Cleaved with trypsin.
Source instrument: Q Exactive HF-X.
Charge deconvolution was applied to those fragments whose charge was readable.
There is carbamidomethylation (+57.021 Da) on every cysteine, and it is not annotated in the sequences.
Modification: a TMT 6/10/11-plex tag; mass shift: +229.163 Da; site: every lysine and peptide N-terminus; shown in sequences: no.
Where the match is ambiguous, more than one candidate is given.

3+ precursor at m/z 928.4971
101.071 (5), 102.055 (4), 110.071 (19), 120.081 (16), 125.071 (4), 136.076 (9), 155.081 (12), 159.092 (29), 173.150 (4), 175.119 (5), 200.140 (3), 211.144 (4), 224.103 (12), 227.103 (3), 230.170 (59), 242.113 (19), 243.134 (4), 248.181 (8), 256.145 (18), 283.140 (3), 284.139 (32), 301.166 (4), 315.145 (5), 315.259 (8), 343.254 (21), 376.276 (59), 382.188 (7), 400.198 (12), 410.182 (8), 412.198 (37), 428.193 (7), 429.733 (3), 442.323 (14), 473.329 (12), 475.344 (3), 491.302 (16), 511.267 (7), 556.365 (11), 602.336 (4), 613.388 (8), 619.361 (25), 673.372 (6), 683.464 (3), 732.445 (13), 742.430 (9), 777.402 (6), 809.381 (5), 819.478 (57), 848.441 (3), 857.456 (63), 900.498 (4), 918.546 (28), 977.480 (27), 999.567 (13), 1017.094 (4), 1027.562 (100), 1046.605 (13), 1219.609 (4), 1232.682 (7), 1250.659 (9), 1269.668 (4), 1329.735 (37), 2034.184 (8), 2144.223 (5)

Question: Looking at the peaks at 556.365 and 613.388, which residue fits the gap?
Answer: The two peaks differ by 57.023; this matches glycine (G), residue mass 57.021.

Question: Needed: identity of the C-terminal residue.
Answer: Lysine, symbol K.

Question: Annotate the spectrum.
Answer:
376.276,y1 +K
491.302,y2 +D
619.361,y3 +Q
732.445,y4 +L
819.478,y5 +S
918.546,y6 +V
1046.605,y7 +Q
1232.682,y8 +W
1329.735,y9 +P
343.254,b1 +I
442.323,b2 +V
556.365,b3 +N
613.388,b4 +G
742.430,b5 +E
857.456,b6 +D
1027.562,b8 +AV
602.336,y3-NH3
1250.659,b11-H2O
315.259,a1
999.567,a8
155.081,int. PG
224.103,int. PGS-H2O
242.113,int. PGS
256.145,int. WP-CO
284.139,int. WP
315.145,int. WQ
412.198,int. PWQ
428.193,int. PGSW
511.267,int. PWQV
101.071,immonium Q
102.055,immonium E
159.092,immonium W
230.170,whole tag

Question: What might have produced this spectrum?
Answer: IVNGEDAVPGSWPWQVSLQDK
Match confidence: 99%
Alternatives: nothing close

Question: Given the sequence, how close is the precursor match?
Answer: The theoretical value, m/z 928.4971, yields a relative error of 0.0 ppm.